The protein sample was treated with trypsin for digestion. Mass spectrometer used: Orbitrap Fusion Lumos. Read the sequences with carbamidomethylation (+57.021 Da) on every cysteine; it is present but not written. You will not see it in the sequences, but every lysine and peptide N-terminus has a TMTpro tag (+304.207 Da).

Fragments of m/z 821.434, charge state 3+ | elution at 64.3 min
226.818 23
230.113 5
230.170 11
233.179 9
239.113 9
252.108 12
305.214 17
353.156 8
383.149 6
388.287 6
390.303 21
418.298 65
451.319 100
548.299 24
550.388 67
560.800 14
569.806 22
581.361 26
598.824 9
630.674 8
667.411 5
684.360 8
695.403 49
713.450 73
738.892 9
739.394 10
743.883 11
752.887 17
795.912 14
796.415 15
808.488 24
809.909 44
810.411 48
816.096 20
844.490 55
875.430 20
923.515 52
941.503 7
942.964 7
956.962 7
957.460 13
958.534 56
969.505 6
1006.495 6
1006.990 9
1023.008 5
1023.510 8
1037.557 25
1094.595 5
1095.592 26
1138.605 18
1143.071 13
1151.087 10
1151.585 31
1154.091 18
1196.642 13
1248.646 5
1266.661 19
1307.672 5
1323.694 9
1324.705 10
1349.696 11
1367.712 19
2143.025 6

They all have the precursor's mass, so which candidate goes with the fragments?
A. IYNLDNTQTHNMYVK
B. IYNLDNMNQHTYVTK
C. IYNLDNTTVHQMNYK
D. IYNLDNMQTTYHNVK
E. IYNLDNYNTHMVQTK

A - IYNLDNTQTHNMYVK. Matched fragment ions of the b and y series: 25 for A, 9 for B, 11 for C, 11 for D and 9 for E.

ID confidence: 0.99
Matched peaks: 451.32 y1, 713.45 y3, 550.39 y2, 418.30 b1, 958.53 y5, 844.49 y4, 923.52 b5, 695.40 b3, 810.41 b11 2+ iso1, 809.91 b11 2+, 1095.59 y6, 581.36 b2, 1037.56 b6, 808.49 b4, 548.30 y6 2+, 390.30 a1, 875.43 b12 2+, 1367.71 b9, 1266.66 b8, 1138.61 b7, 305.21 intact tag, 752.89 b10 2+, 1196.64 y7, 957.46 b13 2+ iso1, 252.11 internal HN, 1349.70 b9-H2O, 743.88 b10-H2O 2+, 1324.71 y8, 239.11 internal TH, 598.82 y7 2+, 1006.99 b14 2+ iso1, 1023.51 y14 2+ iso1, 353.16 internal THN, 941.50 y5-NH3, 956.96 b13 2+, 383.15 internal HNM, 1006.50 b14 2+, 1023.01 y14 2+, 667.41 a3, 1307.67 y8-NH3, 1248.65 b8-H2O, 230.11 internal TQ